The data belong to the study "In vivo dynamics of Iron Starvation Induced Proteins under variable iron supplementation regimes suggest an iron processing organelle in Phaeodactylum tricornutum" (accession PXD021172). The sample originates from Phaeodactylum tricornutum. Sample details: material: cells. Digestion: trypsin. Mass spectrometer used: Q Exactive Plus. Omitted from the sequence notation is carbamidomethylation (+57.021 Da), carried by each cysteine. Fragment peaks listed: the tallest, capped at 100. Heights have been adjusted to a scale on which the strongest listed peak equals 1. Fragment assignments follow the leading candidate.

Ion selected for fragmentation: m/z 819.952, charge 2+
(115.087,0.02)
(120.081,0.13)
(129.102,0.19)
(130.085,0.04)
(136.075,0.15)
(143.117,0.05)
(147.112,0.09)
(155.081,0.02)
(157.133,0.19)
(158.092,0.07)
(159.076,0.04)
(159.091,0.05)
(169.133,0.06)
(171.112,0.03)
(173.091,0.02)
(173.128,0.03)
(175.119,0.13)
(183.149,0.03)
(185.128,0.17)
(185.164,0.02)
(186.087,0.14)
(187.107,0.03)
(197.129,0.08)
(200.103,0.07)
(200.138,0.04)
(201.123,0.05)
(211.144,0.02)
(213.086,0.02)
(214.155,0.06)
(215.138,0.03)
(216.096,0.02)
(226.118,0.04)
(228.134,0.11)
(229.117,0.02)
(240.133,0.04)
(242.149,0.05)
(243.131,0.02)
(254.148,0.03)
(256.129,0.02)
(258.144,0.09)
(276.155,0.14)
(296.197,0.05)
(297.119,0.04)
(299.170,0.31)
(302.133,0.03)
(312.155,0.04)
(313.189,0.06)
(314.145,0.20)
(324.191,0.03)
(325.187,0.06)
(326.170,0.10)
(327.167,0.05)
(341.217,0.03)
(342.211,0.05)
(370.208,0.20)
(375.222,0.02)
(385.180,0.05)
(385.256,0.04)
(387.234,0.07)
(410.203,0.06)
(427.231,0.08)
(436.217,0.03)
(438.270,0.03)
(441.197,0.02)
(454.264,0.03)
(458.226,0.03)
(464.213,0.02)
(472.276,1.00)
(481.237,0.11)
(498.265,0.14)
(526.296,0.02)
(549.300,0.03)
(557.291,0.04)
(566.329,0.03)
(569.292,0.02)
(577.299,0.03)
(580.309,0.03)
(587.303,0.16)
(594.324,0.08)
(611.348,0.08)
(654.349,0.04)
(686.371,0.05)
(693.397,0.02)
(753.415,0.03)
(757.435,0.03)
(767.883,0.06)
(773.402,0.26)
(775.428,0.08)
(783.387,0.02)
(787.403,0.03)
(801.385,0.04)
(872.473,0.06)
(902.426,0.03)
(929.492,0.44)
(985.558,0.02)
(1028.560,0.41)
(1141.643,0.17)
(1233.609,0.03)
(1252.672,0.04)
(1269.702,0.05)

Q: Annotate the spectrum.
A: y1-H2O at 129.102, y1-NH3 at 130.085, y1 at 147.112, a2 at 157.133, internal NA-CO at 158.092, internal PV-CO at 169.133, b2 at 185.128, internal NA at 186.087, internal VS at 187.107, internal PV at 197.129, internal AQ at 200.103, internal LN-CO at 200.138, internal VE-CO at 201.123, internal DP at 213.086, internal QI-CO at 214.155, internal LN at 228.134, internal VE at 229.117, internal QI at 242.149, y2-H2O at 258.144, y2 at 276.155, b3 at 299.170, internal SVD at 302.133, internal VDP at 312.155, internal AQI at 313.189, internal NAQ at 314.145, internal PVE at 326.170, internal QIV at 341.217, a4 at 342.211, b4 at 370.208, y3 at 375.222, internal LNAQ at 427.231, internal DPVE at 441.197, y4-H2O at 454.264, y4 at 472.276, b5-NH3 at 481.237, b5 at 498.265, y5-H2O at 569.292, y5 at 587.303, b6-NH3 at 594.324, b6 at 611.348, y6 at 686.371, b7-NH3 at 693.397, y7 at 773.402, y15-H2O 2+ at 775.428, y8 at 872.473, y9 at 929.492, y10 at 1028.560, y11 at 1141.643, y12-NH3 at 1252.672, y12 at 1269.702

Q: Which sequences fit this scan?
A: ALNAQIVGVSVDPVEK
Assignment confidence: 0.90

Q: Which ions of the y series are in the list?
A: y1, y2, y3, y4, y5, y6, y7, y8, y9, y10, y11 and y12.

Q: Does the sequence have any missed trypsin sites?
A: None were missed.

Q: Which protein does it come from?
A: thioredoxin-dependent peroxiredoxin (PTTT1_LOCUS13600, A0A8J9SIE3), residues 116 to 131.